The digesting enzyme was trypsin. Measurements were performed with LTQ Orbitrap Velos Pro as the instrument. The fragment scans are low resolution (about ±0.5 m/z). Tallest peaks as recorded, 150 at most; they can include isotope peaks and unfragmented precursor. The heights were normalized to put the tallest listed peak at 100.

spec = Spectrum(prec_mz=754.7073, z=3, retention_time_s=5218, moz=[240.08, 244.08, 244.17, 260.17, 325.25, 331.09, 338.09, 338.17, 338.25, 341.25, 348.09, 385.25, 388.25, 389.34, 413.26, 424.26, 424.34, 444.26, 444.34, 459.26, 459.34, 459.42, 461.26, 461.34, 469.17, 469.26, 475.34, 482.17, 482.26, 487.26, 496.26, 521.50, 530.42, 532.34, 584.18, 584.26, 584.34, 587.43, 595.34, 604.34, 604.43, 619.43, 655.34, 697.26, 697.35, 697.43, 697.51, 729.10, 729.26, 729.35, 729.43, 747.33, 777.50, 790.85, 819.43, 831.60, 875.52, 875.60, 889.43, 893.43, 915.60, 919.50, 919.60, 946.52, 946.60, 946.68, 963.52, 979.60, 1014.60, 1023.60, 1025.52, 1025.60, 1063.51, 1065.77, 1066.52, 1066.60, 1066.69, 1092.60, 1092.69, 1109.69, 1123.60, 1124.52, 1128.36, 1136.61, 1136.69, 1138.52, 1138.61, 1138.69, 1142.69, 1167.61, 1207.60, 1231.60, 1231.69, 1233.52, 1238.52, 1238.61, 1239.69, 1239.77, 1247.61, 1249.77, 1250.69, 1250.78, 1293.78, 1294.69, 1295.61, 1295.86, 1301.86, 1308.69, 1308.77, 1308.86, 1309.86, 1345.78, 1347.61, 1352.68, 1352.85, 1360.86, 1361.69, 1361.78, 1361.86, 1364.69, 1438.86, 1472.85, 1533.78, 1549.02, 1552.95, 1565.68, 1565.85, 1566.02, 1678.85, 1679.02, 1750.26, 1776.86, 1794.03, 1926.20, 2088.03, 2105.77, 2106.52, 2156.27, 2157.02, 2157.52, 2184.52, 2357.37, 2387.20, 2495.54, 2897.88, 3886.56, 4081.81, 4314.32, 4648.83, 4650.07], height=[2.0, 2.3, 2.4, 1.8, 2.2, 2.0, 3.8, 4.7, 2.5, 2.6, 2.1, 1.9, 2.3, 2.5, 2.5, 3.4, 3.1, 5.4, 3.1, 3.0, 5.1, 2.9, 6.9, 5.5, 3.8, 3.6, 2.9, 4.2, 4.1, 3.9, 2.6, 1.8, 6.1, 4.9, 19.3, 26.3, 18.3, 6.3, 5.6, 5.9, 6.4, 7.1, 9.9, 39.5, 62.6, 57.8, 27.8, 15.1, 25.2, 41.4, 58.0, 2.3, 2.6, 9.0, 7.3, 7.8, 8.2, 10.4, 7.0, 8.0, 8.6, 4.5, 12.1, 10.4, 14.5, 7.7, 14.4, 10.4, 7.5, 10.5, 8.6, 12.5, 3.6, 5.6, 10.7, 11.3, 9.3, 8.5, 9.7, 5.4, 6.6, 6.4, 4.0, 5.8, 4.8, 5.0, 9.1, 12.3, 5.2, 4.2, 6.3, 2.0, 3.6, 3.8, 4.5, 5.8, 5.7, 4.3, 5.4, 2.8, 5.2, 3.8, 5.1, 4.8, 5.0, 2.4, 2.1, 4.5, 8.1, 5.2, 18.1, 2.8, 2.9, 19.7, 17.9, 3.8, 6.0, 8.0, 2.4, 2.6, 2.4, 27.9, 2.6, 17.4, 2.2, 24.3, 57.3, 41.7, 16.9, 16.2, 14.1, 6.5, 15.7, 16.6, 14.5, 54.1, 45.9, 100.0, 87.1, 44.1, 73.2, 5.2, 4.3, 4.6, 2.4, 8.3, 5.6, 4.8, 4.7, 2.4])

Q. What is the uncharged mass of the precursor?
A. In daltons, 2261.100, from (m/z − 1.00728) × 3.

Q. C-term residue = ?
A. R, that is, arginine.

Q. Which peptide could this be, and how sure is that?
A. KPVVEVNQEDVDNVIDMYR
Match confidence: 0.99

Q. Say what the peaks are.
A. y5 697.35; b14 1565.85; y4 584.26; b12 1352.68; b15 1678.85; b16 1794.03; b18 2088.03; y8 1025.60; b10 1138.69; y15++ 919.60; b9 1023.60; y7-NH3 893.43; b11++ 619.43; b16-NH3 1776.86; y2 338.17; y3 469.17; b4 424.26; b3 325.25

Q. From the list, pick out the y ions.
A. y2, y3, y4, y5, y8 and y15.

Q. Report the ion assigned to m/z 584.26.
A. The peak at m/z 584.26 belongs to y4, i.e. the last 4 residues (DMYR), charge 1+.